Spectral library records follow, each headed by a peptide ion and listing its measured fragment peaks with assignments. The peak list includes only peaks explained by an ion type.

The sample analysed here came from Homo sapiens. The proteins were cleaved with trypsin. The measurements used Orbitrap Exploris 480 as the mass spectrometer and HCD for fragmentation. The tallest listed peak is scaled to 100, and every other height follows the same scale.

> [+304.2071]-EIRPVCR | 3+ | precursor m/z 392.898
112.087;41 [Imm-R-17]
158.093;16 [y1-17]
169.134;20 [int. PV-28]
175.119;70 [y1]
197.129;15 [int. PV]
237.628;8 [y4^2]
261.102;11 [y2-17]
270.192;6 [int. IR]
278.128;11 [y2]
305.215;21 [tag ion]
372.221;44 [y6^2]
377.197;12 [y3]
406.262;13 [a1]
434.257;43 [b1]
457.222;17 [y4-17]
474.249;100 [y4]
613.323;20 [y5-17]
726.408;34 [y6-17]
Probability correct: 99%

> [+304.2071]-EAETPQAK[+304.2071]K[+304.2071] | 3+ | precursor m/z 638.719
305.215;100 [tag ion]
406.262;37 [a1]
434.257;61 [b1]
451.320;94 [y1]
505.294;30 [b2]
590.388;29 [y5^2]
606.340;20 [a3]
634.336;71 [b3]
707.390;20 [a4]
735.384;72 [b4]
1179.771;26 [y5]
Probability correct: 99%

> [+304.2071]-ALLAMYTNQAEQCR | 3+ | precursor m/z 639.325
136.076;100 [Imm-Y]
158.093;5 [y1-17]
175.119;16 [y1]
216.098;5 [int. TN]
243.109;5 [int. NQ]
278.128;5 [y2]
305.215;14 [tag ion]
348.257;5 [a1]
376.252;29 [b1]
389.160;5 [y3-17]
406.187;13 [y3]
461.340;5 [a2]
489.336;52 [b2]
535.229;13 [y4]
602.419;58 [b3]
606.266;24 [y5]
645.462;5 [a4]
673.457;83 [b4]
717.297;6 [y6-17]
734.326;12 [y6]
804.497;25 [b5]
831.342;7 [y7-17]
848.368;17 [y7]
932.391;6 [y8-17]
949.415;20 [y8]
1112.479;10 [y9]
Probability correct: 99%